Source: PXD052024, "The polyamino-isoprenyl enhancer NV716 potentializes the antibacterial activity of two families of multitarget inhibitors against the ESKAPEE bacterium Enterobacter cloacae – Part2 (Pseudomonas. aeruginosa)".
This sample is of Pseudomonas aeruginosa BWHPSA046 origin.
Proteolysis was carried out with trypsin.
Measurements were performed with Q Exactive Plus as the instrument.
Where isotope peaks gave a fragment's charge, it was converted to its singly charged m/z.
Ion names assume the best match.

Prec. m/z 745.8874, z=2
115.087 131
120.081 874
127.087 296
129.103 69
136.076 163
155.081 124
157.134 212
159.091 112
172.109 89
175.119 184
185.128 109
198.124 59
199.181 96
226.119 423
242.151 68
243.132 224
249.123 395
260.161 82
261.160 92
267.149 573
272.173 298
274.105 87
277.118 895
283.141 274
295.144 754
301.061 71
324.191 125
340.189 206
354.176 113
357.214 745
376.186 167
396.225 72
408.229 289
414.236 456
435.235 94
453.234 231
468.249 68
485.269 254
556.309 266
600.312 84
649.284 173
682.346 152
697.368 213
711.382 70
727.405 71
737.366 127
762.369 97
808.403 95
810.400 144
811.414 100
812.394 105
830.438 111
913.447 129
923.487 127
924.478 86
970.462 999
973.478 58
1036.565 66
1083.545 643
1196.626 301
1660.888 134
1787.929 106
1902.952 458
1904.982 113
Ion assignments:
  120.081 immonium F
  136.076 immonium Y
  175.119 y1
  267.149 a2
  272.173 y2
  274.105 int(GTD)
  295.144 b2
  408.229 b3
  435.235 y3
  697.368 y5
  737.366 p-NH3 2+
  812.394 y6
  913.447 y7
  970.462 y8
  1083.545 y9
  1196.626 y10
Putative IDs:
1. FFLLGTDYVYPR (very high)
PTMs: none | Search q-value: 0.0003